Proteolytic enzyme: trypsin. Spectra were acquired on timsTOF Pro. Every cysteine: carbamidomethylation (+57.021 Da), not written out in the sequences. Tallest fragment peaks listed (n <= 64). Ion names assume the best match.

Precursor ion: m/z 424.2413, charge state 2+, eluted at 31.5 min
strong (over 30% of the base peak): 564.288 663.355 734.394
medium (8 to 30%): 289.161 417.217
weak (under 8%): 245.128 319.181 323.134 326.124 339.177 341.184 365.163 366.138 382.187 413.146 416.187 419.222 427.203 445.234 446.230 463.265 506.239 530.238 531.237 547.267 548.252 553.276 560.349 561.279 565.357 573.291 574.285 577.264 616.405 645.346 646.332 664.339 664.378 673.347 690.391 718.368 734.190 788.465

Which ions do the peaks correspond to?
y2 = 289.161; y3 = 417.217; y4 = 564.288; y5-17 = 646.332; y5 = 663.355; y6 = 734.394

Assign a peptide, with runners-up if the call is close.
LAVFQNR
Estimated confidence: very high